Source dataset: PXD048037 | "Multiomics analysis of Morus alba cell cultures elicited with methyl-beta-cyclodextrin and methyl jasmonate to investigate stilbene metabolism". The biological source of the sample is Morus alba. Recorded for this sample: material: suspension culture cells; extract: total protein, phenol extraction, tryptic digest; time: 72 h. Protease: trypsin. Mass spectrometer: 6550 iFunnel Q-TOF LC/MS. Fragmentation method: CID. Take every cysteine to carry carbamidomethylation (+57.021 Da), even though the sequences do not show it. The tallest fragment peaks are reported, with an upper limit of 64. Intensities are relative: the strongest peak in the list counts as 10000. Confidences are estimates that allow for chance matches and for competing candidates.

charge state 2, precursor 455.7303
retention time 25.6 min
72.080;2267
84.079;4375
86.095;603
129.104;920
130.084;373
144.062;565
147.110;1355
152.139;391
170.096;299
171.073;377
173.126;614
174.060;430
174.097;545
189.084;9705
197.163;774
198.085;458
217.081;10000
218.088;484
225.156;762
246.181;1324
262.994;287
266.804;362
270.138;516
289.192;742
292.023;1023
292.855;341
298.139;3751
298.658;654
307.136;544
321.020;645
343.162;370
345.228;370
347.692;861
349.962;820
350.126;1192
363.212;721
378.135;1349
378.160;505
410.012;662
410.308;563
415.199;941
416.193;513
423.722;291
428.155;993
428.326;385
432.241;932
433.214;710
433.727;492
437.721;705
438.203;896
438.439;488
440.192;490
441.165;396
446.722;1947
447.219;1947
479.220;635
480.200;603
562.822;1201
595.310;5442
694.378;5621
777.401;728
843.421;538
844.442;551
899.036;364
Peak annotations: y2 +VK = 246.181; y4 +DA = 432.241; y5 +Y = 595.310; y6 +V = 694.378; y6(2+) = 347.692; b2 +DT = 217.081; b4 +VY = 479.220; y1-H2O = 129.104; y1-NH3 = 130.084; y7-H2O = 777.401; b3-H2O = 298.139; a2 = 189.084; precursor-H2O(2+) = 446.722; precursor-NH3(2+) = 447.219; V immonium = 72.080
Interpretation: DTVYDAVK
Posterior probability: 95%
Competing matches: -
PTMs: none
Precursor mass error: +1.8 ppm
Matched intensity: 58%
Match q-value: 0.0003
Precursor neutral mass: 909.446 Da
Order not shown by the fragments: D1-T2, D5-A6, V7-K8